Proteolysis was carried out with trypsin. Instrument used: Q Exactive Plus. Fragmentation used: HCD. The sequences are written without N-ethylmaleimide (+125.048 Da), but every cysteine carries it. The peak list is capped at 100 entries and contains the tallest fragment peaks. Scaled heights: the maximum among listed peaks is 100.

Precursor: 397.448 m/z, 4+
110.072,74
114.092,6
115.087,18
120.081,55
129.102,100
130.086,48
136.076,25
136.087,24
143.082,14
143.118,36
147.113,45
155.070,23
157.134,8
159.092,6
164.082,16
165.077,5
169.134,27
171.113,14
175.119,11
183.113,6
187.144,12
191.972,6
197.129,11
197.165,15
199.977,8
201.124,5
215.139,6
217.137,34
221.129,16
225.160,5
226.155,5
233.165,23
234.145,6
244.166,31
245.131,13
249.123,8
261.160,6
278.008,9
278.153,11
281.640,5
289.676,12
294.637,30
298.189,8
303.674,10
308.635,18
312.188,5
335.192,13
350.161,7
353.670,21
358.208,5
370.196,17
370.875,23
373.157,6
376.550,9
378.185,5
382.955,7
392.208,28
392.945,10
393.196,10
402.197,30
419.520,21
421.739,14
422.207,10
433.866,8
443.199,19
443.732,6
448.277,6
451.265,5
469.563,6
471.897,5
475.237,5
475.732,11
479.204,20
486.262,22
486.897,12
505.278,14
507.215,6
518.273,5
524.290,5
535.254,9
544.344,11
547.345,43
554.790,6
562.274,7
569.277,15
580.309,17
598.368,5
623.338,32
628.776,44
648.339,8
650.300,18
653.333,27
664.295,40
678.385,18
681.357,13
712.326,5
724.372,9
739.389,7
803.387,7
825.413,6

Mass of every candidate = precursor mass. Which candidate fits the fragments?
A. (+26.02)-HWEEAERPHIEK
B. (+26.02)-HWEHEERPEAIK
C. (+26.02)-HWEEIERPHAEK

(+26.02)-HWEHEERPEAIK, choice B. The number of matched b and y ions is 7 for A, 15 for B and 7 for C.

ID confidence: 85%
Assignments:
  110.072 imm H
  129.102 y1-H2O+
  130.086 y1-NH3+
  136.087 a1+
  147.113 y1+
  159.092 imm W
  164.082 b1+
  308.635 b4++
  350.161 b2+
  370.196 y9+++
  373.157 b5++
  392.945 precursor-H2O++++
  393.196 precursor-NH3++++
  419.520 b9+++
  421.739 y7++
  443.199 b10+++
  475.237 y11+++
  479.204 b3+
  486.262 y8++
  507.215 b7-NH3++
  554.790 y9++
  628.776 b9++
  664.295 b10++
  712.326 b11-NH3++